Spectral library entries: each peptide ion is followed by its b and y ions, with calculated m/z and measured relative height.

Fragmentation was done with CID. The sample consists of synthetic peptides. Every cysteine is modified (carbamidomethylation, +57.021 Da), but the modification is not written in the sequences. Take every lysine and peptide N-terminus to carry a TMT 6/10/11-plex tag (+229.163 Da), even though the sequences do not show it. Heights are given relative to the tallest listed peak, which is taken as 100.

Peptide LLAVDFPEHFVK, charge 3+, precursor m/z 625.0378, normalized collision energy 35
x=343.254 | height=3 | id=b1
x=376.276 | height=27 | id=y1
x=380.239 | height=24 | id=y4^2
x=444.761 | height=2 | id=y5^2
x=456.338 | height=4 | id=b2
x=475.344 | height=38 | id=y2
x=493.287 | height=12 | id=y6^2
x=527.375 | height=7 | id=b3
x=566.821 | height=90 | id=y7^2
x=626.444 | height=3 | id=b4
x=699.885 | height=18 | id=b10^2
x=709.388 | height=1 | id=y10^2
x=741.471 | height=100 | id=b5
x=749.419 | height=6 | id=b11^2
x=759.471 | height=9 | id=y4
x=765.930 | height=3 | id=y11^2
x=888.539 | height=23 | id=b6
x=985.592 | height=3 | id=b7
x=1114.635 | height=11 | id=b8

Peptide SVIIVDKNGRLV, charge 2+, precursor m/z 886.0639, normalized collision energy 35
x=317.202 | height=6 | id=b1
x=387.271 | height=3 | id=y3
x=416.271 | height=16 | id=b2
x=444.293 | height=3 | id=y4
x=458.301 | height=17 | id=y6^2
x=529.355 | height=36 | id=b3
x=558.336 | height=3 | id=y5
x=607.400 | height=3 | id=b7^2
x=642.439 | height=25 | id=b4
x=664.421 | height=3 | id=b8^2
x=678.432 | height=9 | id=y10^2
x=692.932 | height=4 | id=b9^2
x=741.507 | height=20 | id=b5
x=770.982 | height=67 | id=b10^2
x=827.524 | height=58 | id=b11^2
x=856.534 | height=91 | id=b6
x=915.594 | height=100 | id=y6
x=1030.621 | height=17 | id=y7
x=1129.689 | height=19 | id=y8
x=1213.792 | height=6 | id=b7
x=1242.773 | height=26 | id=y9
x=1355.857 | height=12 | id=y10
x=1384.856 | height=3 | id=b9
x=1454.926 | height=10 | id=y11

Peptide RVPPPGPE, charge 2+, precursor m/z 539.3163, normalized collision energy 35
x=245.113 | height=39 | id=y2
x=302.135 | height=4 | id=y3
x=340.226 | height=30 | id=b4^2
x=386.271 | height=54 | id=b1
x=388.753 | height=33 | id=b5^2
x=399.187 | height=28 | id=y4
x=417.263 | height=30 | id=b6^2
x=465.790 | height=33 | id=b7^2
x=485.340 | height=44 | id=b2
x=496.240 | height=66 | id=y5
x=582.393 | height=8 | id=b3
x=593.293 | height=100 | id=y6
x=679.445 | height=7 | id=b4
x=692.361 | height=7 | id=y7
x=833.519 | height=27 | id=b6

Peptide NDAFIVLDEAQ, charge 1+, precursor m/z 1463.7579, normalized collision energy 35
x=459.240 | height=19 | id=b2
x=530.277 | height=13 | id=b3
x=677.346 | height=43 | id=b4
x=790.430 | height=62 | id=b5
x=889.498 | height=68 | id=b6
x=1002.582 | height=36 | id=b7
x=1117.609 | height=100 | id=b8
x=1246.652 | height=60 | id=b9
x=1317.689 | height=58 | id=b10

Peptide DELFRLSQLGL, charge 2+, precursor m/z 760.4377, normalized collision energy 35
x=302.207 | height=2 | id=y3
x=345.197 | height=39 | id=b1
x=430.266 | height=1 | id=y4
x=445.750 | height=31 | id=b5^2
x=474.240 | height=37 | id=b2
x=502.292 | height=5 | id=b6^2
x=545.808 | height=11 | id=b7^2
x=587.324 | height=36 | id=b3
x=588.343 | height=8 | id=y10^2
x=609.838 | height=100 | id=b8^2
x=630.382 | height=2 | id=y6
x=666.380 | height=77 | id=b9^2
x=694.890 | height=94 | id=b10^2
x=734.392 | height=27 | id=b4
x=786.483 | height=13 | id=y7
x=890.493 | height=9 | id=b5
x=933.552 | height=24 | id=y8
x=1003.577 | height=5 | id=b6
x=1046.636 | height=44 | id=y9
x=1090.609 | height=7 | id=b7
x=1175.678 | height=44 | id=y10
x=1218.668 | height=9 | id=b8
x=1331.752 | height=2 | id=b9

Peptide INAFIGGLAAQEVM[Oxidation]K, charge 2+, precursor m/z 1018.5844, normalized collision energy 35
x=343.254 | height=20 | id=b1
x=376.276 | height=50 | id=y1
x=457.297 | height=20 | id=b2
x=523.311 | height=10 | id=y2
x=528.334 | height=40 | id=b3
x=622.380 | height=20 | id=y3
x=675.403 | height=100 | id=b4
x=751.422 | height=20 | id=y4
x=788.487 | height=100 | id=b5
x=790.439 | height=10 | id=y13^2
x=845.508 | height=30 | id=b6
x=847.461 | height=10 | id=y14^2
x=879.481 | height=10 | id=y5
x=902.530 | height=50 | id=b7
x=950.518 | height=40 | id=y6
x=1086.651 | height=50 | id=b9
x=1157.688 | height=30 | id=b10
x=1191.661 | height=20 | id=y9
x=1248.682 | height=80 | id=y10
x=1285.747 | height=20 | id=b11
x=1361.766 | height=30 | id=y11
x=1414.789 | height=30 | id=b12
x=1508.834 | height=10 | id=y12
x=1513.858 | height=20 | id=b13
x=1660.893 | height=20 | id=b14
x=1693.914 | height=20 | id=y14

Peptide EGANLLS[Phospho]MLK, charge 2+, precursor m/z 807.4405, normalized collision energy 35
x=359.213 | height=13 | id=b1
x=376.276 | height=62 | id=y1
x=416.234 | height=5 | id=b2
x=450.745 | height=1 | id=y5^2
x=487.271 | height=7 | id=b3
x=489.360 | height=27 | id=y2
x=564.308 | height=2 | id=y7^2
x=599.827 | height=3 | id=y8^2
x=601.314 | height=14 | id=b4
x=620.400 | height=31 | id=y3
x=628.338 | height=3 | id=y9^2
x=714.398 | height=100 | id=b5
x=787.399 | height=7 | id=y4
x=827.482 | height=17 | id=b6
x=900.483 | height=3 | id=y5
x=994.481 | height=5 | id=b7
x=1013.567 | height=7 | id=y6
x=1125.521 | height=12 | id=b8
x=1127.610 | height=5 | id=y7
x=1198.647 | height=2 | id=y8
x=1238.605 | height=20 | id=b9
x=1255.668 | height=9 | id=y9

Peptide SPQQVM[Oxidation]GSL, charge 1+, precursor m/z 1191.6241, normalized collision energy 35
x=542.314 | height=13 | id=b3
x=650.318 | height=3 | id=y6
x=670.372 | height=48 | id=b4
x=769.441 | height=100 | id=b5
x=875.429 | height=89 | id=y8
x=916.476 | height=33 | id=b6
x=973.497 | height=15 | id=b7
x=1060.529 | height=47 | id=b8

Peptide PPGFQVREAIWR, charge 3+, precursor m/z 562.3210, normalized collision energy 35
x=175.119 | height=11 | id=y1
x=327.223 | height=5 | id=b1
x=361.198 | height=9 | id=y2
x=415.735 | height=3 | id=y6^2
x=424.276 | height=2 | id=b2
x=465.269 | height=3 | id=y7^2
x=474.282 | height=6 | id=y3
x=481.297 | height=27 | id=b3
x=506.301 | height=21 | id=b7^2
x=529.299 | height=3 | id=y8^2
x=545.319 | height=23 | id=y4
x=570.822 | height=9 | id=b8^2
x=602.833 | height=2 | id=y9^2
x=606.340 | height=23 | id=b9^2
x=628.366 | height=21 | id=b4
x=631.344 | height=5 | id=y10^2
x=662.882 | height=100 | id=b10^2
x=674.362 | height=22 | id=y5
x=679.870 | height=44 | id=y11^2
x=755.922 | height=61 | id=b11^2
x=756.424 | height=80 | id=b5
x=830.463 | height=1 | id=y6
x=855.493 | height=6 | id=b6
x=1324.757 | height=3 | id=b10

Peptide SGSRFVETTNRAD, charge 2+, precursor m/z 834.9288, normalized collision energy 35
x=317.202 | height=2 | id=b1
x=374.224 | height=1 | id=b2
x=461.256 | height=2 | id=b3
x=475.226 | height=2 | id=y4
x=496.772 | height=3 | id=b7^2
x=576.274 | height=5 | id=y5
x=597.819 | height=1 | id=b9^2
x=604.805 | height=2 | id=y10^2
x=617.357 | height=8 | id=b4
x=648.321 | height=1 | id=y11^2
x=654.841 | height=6 | id=b10^2
x=676.831 | height=5 | id=y12^2
x=677.321 | height=43 | id=y6
x=732.891 | height=91 | id=b11^2
x=764.425 | height=4 | id=b5
x=768.410 | height=100 | id=b12^2
x=806.364 | height=5 | id=y7
x=863.494 | height=5 | id=b6
x=905.432 | height=4 | id=y8
x=992.536 | height=48 | id=b7
x=1052.501 | height=12 | id=y9
x=1093.584 | height=2 | id=b8
x=1194.632 | height=2 | id=b9
x=1308.675 | height=4 | id=b10

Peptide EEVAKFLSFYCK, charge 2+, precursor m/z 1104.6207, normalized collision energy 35
x=359.213 | height=9 | id=b1
x=376.276 | height=26 | id=y1
x=488.255 | height=28 | id=b2
x=523.781 | height=2 | id=y6^2
x=536.306 | height=33 | id=y2
x=581.847 | height=5 | id=b6^2
x=587.324 | height=26 | id=b3
x=638.389 | height=9 | id=b7^2
x=658.361 | height=18 | id=b4
x=681.905 | height=8 | id=b8^2
x=699.370 | height=44 | id=y3
x=755.440 | height=7 | id=b9^2
x=775.944 | height=27 | id=y8^2
x=811.462 | height=24 | id=y9^2
x=836.971 | height=10 | id=b10^2
x=846.438 | height=45 | id=y4
x=860.997 | height=48 | id=y10^2
x=916.987 | height=24 | id=b11^2
x=925.518 | height=73 | id=y11^2
x=933.470 | height=100 | id=y5
x=1015.619 | height=98 | id=b5
x=1046.554 | height=60 | id=y6
x=1162.687 | height=54 | id=b6
x=1193.623 | height=80 | id=y7
x=1275.771 | height=55 | id=b7
x=1362.803 | height=22 | id=b8
x=1509.872 | height=17 | id=b9
x=1550.880 | height=24 | id=y8
x=1621.918 | height=32 | id=y9
x=1672.935 | height=20 | id=b10
x=1720.986 | height=14 | id=y10
x=1832.966 | height=7 | id=b11
x=1850.029 | height=13 | id=y11